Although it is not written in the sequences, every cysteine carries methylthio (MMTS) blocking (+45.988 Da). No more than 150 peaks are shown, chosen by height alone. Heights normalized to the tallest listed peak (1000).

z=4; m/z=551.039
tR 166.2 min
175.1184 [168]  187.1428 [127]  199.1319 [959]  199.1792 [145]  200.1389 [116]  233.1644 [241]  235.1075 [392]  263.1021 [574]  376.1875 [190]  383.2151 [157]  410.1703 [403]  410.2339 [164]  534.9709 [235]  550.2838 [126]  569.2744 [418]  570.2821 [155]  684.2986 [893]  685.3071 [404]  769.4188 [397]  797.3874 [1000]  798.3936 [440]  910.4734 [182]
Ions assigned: 175.1184 -> y1, 235.1075 -> int. FD-CO, 263.1021 -> int. FD, 376.1875 -> int. LFD, 383.2151 -> y3, 410.1703 -> int. FDF, 410.2339 -> b4-H2O, 569.2744 -> y5, 570.2821 -> y5 M+1, 684.2986 -> y6, 685.3071 -> y6 M+1, 769.4188 -> b7, 797.3874 -> y7, 798.3936 -> y7 M+1, 910.4734 -> y8
Peptide candidates: {"EKGLINNLFDFLLDADHAR": 0.90}
Calculated monoisotopic mass: 2200.1277 Da; Cleavages seen: 7 of 18; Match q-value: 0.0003; From protein: E3 ubiquitin-protein ligase TOM1 (TOM1, Q03280); Taxon: Saccharomyces cerevisiae; Precursor neutral mass: 2200.127 Da; Residues the ladder does not order: E1-N7, L8-F11, A15-D16, H17-A18

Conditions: Sample organism: Saccharomyces cerevisiae. Sample details: material: whole cell lysate, affinity pulldown eluate; medium: YPD; time: mid-exponential phase. Enzymatic digestion was performed using trypsin. The measurements were made on Q Exactive.